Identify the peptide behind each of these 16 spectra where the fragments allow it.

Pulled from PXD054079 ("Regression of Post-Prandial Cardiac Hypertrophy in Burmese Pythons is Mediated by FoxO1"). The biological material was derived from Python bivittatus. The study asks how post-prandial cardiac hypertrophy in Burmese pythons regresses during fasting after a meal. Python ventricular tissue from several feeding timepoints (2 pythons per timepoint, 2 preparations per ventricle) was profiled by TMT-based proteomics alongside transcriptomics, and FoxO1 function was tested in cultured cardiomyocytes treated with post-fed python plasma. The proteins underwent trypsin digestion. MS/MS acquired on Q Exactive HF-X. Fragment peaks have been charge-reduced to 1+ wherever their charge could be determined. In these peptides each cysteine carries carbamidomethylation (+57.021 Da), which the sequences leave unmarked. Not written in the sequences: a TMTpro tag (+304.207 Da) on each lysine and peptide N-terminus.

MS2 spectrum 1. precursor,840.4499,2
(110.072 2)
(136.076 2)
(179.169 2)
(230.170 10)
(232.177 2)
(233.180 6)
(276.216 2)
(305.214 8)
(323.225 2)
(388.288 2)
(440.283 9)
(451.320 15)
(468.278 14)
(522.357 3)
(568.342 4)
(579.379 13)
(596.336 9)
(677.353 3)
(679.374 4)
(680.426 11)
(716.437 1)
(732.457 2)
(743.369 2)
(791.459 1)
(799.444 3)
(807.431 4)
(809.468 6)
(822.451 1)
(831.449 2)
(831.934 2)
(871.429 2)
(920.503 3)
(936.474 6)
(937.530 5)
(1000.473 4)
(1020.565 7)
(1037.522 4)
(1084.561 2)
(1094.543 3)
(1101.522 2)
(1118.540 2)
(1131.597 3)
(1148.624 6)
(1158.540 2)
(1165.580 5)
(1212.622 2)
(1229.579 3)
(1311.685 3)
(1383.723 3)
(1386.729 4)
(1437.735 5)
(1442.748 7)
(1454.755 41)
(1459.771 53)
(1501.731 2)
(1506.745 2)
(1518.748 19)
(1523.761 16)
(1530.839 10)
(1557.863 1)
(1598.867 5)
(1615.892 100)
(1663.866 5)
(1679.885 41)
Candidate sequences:
1) YQM[+15.9949]QETGAK (almost certain, 99%)
Assignments: {"451.320": "y(1)", "522.357": "y(2)", "579.379": "y(3)", "680.426": "y(4)", "809.468": "y(5)", "937.530": "y(6)", "1084.561": "y(7)", "1212.622": "y(8)", "468.278": "b(1)", "596.336": "b(2)", "743.369": "b(3)", "871.429": "b(4)", "1000.473": "b(5)", "1101.522": "b(6)", "1158.540": "b(7)", "1229.579": "b(8)", "791.459": "y(5)-H2O", "920.503": "y(6)-NH3", "1020.565": "y(7)-CH4SO", "1148.624": "y(8)-CH4SO", "679.374": "b(3)-CH4SO", "807.431": "b(4)-CH4SO", "936.474": "b(5)-CH4SO", "1037.522": "b(6)-CH4SO", "1094.543": "b(7)-CH4SO", "1165.580": "b(8)-CH4SO", "440.283": "a(1)", "568.342": "a(2)", "831.449": "precursor-H2O(2+)", "831.934": "precursor-NH3(2+)", "1679.885": "precursor", "136.076": "Y immonium", "305.214": "cleaved tag"}

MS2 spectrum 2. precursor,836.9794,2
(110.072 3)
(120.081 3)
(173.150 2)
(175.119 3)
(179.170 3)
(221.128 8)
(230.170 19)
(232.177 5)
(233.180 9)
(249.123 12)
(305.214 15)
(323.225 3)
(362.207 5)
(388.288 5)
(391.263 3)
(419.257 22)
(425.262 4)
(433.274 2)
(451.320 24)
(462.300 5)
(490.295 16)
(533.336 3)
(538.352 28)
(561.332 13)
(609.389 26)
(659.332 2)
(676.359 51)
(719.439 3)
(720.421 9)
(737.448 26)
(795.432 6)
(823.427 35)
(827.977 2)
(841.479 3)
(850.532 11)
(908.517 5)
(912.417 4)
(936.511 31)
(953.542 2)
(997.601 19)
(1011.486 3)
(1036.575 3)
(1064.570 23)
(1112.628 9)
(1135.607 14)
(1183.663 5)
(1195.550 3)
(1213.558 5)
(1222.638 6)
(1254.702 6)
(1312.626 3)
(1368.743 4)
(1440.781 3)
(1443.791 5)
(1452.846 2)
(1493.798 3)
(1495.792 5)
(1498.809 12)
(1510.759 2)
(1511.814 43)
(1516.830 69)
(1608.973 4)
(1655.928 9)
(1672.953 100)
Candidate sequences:
1) NAADFIQASK (almost certain, 99%)
Assignments: {"451.320": "y(1)", "538.352": "y(2)", "609.389": "y(3)", "737.448": "y(4)", "850.532": "y(5)", "997.601": "y(6)", "1112.628": "y(7)", "1183.663": "y(8)", "1254.702": "y(9)", "419.257": "b(1)", "490.295": "b(2)", "561.332": "b(3)", "676.359": "b(4)", "823.427": "b(5)", "936.511": "b(6)", "1064.570": "b(7)", "1135.607": "b(8)", "1222.638": "b(9)", "719.439": "y(4)-H2O", "720.421": "y(4)-NH3", "659.332": "b(4)-NH3", "391.263": "a(1)", "462.300": "a(2)", "533.336": "a(3)", "795.432": "a(5)", "908.517": "a(6)", "1036.575": "a(7)", "827.977": "precursor-H2O(2+)", "1672.953": "precursor", "120.081": "F immonium", "305.214": "cleaved tag"}

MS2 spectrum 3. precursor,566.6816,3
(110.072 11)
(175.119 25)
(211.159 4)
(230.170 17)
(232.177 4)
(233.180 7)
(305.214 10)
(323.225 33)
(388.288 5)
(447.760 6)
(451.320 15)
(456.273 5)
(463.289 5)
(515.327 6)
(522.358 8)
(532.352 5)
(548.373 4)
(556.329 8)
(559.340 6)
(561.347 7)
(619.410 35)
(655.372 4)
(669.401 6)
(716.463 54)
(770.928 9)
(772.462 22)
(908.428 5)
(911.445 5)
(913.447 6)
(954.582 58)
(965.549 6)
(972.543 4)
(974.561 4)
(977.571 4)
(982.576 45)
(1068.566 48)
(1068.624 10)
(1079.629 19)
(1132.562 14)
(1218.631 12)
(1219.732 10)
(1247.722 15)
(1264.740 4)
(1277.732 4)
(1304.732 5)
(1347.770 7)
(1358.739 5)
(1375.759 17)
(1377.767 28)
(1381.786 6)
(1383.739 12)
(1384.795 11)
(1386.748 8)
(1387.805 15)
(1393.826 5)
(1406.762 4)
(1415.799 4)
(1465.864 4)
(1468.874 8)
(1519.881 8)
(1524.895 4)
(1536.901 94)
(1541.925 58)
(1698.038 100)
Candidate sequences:
1) ARPGPAGAPPAK (almost certain, 99%)
Assignments: {"451.320": "y(1)", "522.358": "y(2)", "619.410": "y(3)", "716.463": "y(4)", "532.352": "b(2)", "456.273": "b(7)(2+)", "982.576": "b(8)", "1079.629": "b(9)", "1247.722": "b(11)", "515.327": "b(2)-NH3", "669.401": "b(4)-NH3", "447.760": "b(7)-NH3(2+)", "965.549": "b(8)-NH3", "954.582": "a(8)", "1698.038": "precursor", "305.214": "cleaved tag"}

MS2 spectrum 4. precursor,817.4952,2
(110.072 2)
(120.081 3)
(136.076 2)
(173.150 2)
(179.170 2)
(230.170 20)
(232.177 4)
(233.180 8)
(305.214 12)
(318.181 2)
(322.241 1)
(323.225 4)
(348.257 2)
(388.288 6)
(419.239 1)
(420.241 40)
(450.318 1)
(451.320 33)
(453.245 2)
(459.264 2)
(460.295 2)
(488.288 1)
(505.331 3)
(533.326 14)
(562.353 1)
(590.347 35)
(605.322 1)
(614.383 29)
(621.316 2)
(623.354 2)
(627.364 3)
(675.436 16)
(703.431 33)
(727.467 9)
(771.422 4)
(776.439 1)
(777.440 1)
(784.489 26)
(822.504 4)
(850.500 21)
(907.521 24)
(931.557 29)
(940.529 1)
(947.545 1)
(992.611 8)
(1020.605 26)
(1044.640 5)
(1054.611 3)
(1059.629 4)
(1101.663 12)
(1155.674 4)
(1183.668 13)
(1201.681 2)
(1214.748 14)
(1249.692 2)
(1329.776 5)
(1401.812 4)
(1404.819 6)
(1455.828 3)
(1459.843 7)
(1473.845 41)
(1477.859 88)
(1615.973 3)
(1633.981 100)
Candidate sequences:
1) DLGIFGLYK (almost certain, 99%)
Assignments: {"451.320": "y(1)", "614.383": "y(2)", "727.467": "y(3)", "784.489": "y(4)", "931.557": "y(5)", "1044.640": "y(6)", "1101.663": "y(7)", "1214.748": "y(8)", "420.241": "b(1)", "533.326": "b(2)", "590.347": "b(3)", "703.431": "b(4)", "850.500": "b(5)", "907.521": "b(6)", "1020.605": "b(7)", "1183.668": "b(8)", "505.331": "a(2)", "562.353": "a(3)", "675.436": "a(4)", "822.504": "a(5)", "992.611": "a(7)", "1155.674": "a(8)", "1633.981": "precursor", "318.181": "GIF internal", "120.081": "F immonium", "136.076": "Y immonium", "305.214": "cleaved tag"}

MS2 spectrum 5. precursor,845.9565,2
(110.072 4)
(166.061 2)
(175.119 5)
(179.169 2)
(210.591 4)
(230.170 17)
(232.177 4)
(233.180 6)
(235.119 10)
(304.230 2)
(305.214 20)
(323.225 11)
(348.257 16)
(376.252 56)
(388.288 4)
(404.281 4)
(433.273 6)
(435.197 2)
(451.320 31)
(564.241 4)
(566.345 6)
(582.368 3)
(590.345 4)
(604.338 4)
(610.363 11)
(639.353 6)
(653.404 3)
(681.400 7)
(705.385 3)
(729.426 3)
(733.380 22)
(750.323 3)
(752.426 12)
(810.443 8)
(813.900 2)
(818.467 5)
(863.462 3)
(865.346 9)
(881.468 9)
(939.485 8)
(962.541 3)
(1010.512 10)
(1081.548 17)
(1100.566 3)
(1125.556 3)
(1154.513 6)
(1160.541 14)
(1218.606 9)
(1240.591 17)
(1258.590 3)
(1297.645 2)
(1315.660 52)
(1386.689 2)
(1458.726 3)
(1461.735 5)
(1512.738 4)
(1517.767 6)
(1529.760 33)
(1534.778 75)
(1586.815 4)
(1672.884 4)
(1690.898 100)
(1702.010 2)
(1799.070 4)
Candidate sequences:
1) APHAEEWDK (almost certain, 99%)
Assignments: {"451.320": "y(1)", "566.345": "y(2)", "752.426": "y(3)", "881.468": "y(4)", "1010.512": "y(5)", "1081.548": "y(6)", "1218.606": "y(7)", "1315.660": "y(8)", "376.252": "b(1)", "610.363": "b(3)", "681.400": "b(4)", "810.443": "b(5)", "939.485": "b(6)", "1125.556": "b(7)", "1240.591": "b(8)", "863.462": "y(4)-H2O", "1297.645": "y(8)-H2O", "348.257": "a(1)", "582.368": "a(3)", "653.404": "a(4)", "1690.898": "precursor", "435.197": "PHAE internal", "564.241": "PHAEE internal", "750.323": "PHAEEW internal", "110.072": "H immonium", "305.214": "cleaved tag"}

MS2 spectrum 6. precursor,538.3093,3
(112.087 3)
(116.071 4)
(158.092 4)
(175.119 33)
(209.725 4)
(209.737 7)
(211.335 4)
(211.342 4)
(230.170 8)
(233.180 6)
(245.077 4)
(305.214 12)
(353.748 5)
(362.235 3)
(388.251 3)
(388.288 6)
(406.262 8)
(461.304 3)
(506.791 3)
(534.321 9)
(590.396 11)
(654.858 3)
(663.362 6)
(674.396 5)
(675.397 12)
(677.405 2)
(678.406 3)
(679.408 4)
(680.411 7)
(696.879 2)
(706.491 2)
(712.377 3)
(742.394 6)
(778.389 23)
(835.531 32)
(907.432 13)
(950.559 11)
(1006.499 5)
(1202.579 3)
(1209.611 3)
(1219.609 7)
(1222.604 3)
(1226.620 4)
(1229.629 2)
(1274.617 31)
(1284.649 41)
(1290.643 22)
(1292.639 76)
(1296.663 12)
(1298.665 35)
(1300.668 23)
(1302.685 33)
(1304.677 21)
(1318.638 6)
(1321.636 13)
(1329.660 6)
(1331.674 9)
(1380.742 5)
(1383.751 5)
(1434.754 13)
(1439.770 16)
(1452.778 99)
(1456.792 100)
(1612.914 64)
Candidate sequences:
1) TQEDEVKR (almost certain, 99%)
Assignments: {"175.119": "y(1)", "706.491": "y(3)", "353.748": "y(3)(2+)", "835.531": "y(4)", "950.559": "y(5)", "406.262": "b(1)", "534.321": "b(2)", "663.362": "b(3)", "778.389": "b(4)", "907.432": "b(5)", "1006.499": "b(6)", "158.092": "y(1)-NH3", "590.396": "y(2)-NH3", "1612.914": "precursor", "112.087": "R-NH3 immonium", "305.214": "cleaved tag"}

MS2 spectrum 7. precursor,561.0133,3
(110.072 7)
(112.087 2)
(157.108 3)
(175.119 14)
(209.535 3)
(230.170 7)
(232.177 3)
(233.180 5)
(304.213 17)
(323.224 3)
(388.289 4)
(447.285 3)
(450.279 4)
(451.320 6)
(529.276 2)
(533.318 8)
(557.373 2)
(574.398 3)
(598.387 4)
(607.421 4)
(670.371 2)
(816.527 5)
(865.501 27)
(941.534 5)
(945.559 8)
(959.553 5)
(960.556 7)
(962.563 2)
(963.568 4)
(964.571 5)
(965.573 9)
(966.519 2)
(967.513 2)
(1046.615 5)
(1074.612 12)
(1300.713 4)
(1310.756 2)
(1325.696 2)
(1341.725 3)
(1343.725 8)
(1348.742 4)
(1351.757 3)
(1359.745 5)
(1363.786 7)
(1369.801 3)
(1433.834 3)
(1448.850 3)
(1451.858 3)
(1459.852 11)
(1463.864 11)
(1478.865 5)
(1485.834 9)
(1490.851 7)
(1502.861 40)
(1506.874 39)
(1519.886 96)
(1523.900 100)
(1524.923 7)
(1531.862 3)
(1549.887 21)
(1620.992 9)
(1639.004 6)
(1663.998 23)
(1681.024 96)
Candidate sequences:
1) LRLEEEKR (highly likely, 90%)
Assignments: {"175.119": "y(1)", "607.421": "y(2)", "304.213": "y(2)(2+)", "865.501": "y(4)", "574.398": "b(2)", "816.527": "b(4)", "945.559": "b(5)", "1074.612": "b(6)", "157.108": "y(1)-H2O", "557.373": "b(2)-NH3", "1046.615": "a(6)", "1681.024": "precursor", "112.087": "R-NH3 immonium"}

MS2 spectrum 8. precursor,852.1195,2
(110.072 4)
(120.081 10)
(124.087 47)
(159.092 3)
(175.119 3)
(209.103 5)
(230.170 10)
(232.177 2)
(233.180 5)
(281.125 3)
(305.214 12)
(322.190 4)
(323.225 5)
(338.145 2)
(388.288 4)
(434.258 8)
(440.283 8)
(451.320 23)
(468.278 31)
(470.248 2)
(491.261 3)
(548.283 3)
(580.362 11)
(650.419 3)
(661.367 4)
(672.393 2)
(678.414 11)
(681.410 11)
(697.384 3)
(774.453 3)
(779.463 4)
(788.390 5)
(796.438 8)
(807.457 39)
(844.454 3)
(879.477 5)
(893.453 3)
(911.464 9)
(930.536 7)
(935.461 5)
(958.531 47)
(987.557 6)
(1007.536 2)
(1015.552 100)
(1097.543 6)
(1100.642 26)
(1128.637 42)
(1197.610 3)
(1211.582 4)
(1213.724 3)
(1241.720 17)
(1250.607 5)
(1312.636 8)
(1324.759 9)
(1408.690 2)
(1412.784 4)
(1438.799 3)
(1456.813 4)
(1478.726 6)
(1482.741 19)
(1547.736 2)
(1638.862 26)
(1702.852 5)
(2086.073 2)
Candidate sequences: not identified

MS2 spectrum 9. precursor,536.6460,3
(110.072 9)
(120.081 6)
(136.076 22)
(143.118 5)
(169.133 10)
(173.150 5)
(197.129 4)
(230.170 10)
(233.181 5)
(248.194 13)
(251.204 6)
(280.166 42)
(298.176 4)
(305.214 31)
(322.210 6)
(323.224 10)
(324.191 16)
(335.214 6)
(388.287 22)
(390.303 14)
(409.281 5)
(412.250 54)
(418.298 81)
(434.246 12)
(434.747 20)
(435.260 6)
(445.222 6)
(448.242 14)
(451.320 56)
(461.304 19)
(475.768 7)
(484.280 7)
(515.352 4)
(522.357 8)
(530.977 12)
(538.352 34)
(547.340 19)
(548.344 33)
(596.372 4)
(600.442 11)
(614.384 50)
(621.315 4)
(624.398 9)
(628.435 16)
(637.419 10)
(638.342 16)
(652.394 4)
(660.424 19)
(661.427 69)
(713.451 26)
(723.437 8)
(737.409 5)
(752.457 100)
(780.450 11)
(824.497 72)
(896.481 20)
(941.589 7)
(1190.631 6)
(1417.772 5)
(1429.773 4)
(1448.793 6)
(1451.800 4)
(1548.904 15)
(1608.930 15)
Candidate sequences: not identified

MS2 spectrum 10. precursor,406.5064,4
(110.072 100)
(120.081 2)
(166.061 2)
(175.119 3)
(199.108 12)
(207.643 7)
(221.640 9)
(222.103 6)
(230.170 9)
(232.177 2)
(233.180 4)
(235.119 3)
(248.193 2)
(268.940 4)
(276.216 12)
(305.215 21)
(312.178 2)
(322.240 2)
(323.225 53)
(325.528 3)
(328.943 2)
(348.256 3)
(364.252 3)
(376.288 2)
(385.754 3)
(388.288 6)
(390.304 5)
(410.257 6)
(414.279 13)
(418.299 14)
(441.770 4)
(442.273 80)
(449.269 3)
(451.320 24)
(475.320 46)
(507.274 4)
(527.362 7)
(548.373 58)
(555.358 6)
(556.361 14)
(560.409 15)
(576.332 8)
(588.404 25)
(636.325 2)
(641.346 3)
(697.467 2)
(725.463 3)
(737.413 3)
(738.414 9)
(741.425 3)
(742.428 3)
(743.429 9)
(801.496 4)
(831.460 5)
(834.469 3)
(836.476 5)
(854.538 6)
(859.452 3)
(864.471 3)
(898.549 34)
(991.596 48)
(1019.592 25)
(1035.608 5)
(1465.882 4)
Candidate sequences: no reliable match

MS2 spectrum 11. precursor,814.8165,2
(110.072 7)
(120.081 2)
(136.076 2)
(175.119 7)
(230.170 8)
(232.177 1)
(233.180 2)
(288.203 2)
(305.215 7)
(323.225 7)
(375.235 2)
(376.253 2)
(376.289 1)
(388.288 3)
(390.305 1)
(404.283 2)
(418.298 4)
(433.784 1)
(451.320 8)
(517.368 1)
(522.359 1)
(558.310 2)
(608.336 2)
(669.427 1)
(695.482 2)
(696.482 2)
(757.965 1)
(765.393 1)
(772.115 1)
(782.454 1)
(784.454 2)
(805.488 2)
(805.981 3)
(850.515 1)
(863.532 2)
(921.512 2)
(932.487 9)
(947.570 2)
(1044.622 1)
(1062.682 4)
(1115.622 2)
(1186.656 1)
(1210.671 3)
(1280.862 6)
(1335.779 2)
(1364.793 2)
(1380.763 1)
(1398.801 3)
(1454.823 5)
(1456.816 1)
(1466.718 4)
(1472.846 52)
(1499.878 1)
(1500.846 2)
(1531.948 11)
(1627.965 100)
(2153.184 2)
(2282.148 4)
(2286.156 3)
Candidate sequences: no reliable match

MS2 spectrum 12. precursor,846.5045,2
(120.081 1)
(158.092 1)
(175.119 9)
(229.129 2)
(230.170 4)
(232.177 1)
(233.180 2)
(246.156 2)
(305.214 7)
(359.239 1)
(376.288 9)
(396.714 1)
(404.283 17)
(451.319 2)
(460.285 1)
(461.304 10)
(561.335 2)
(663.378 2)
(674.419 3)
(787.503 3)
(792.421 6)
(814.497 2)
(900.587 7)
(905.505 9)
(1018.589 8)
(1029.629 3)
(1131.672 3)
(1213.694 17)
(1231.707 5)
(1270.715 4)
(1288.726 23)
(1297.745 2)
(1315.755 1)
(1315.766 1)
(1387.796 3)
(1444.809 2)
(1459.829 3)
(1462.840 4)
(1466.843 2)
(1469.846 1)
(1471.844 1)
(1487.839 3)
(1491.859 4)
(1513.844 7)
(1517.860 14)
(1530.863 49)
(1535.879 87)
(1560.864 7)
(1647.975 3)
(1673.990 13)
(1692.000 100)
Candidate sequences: no reliable match

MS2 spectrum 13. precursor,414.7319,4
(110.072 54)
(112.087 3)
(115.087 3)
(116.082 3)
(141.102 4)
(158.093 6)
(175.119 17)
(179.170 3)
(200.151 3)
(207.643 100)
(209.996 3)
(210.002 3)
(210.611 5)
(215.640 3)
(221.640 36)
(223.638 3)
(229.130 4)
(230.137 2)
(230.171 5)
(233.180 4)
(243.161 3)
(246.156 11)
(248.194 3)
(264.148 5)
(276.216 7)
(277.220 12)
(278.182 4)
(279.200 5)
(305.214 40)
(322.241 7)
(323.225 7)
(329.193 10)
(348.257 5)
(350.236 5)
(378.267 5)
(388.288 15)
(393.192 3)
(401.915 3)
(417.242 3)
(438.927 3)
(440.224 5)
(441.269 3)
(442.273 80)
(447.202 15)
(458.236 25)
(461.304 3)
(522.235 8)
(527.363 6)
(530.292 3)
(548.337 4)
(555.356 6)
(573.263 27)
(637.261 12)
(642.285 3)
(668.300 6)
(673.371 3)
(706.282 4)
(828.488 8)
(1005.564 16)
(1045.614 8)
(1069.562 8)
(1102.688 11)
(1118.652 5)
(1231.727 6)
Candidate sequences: no peptide assigned

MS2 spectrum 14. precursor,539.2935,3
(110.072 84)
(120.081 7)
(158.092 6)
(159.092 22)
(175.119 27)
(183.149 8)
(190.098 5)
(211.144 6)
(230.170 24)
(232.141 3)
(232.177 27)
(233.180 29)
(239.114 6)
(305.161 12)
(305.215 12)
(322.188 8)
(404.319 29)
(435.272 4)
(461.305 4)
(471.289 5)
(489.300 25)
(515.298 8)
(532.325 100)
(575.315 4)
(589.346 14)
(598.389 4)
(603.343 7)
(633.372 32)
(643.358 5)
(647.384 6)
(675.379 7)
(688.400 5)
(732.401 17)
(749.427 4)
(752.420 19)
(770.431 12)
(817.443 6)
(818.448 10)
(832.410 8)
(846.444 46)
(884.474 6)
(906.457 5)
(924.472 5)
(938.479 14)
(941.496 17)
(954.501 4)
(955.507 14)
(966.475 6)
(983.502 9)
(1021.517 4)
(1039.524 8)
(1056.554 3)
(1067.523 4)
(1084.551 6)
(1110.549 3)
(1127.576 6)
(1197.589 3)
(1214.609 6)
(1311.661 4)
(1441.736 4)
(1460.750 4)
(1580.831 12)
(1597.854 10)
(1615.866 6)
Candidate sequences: none found

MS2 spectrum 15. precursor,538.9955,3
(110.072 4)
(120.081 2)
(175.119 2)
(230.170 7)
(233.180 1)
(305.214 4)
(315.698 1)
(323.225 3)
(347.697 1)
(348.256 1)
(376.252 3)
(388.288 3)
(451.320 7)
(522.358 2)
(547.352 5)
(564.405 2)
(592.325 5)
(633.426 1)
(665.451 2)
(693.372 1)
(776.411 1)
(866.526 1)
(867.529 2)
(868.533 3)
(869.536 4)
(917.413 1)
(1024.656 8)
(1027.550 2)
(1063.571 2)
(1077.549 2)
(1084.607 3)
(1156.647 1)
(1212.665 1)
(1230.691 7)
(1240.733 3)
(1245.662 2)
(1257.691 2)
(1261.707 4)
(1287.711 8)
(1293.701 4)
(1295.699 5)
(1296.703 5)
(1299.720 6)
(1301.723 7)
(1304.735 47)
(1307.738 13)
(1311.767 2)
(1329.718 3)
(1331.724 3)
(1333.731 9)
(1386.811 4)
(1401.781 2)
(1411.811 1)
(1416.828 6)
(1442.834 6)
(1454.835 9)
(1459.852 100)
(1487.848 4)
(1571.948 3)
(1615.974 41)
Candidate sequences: unidentified

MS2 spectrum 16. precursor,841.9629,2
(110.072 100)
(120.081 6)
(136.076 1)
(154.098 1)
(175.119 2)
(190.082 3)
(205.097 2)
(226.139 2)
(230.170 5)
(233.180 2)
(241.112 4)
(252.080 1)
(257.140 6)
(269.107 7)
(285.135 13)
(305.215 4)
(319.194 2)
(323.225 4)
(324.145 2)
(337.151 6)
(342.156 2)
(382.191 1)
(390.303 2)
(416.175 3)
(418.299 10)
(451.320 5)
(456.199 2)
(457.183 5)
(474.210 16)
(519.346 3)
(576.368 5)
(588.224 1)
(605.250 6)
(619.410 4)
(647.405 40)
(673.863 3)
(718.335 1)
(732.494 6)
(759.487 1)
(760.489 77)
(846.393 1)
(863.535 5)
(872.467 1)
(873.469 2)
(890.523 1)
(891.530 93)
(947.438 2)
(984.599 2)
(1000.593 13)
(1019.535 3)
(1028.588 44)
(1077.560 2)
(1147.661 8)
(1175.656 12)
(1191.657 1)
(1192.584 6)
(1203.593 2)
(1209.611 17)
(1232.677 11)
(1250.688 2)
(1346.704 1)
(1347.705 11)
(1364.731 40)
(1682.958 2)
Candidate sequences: not identified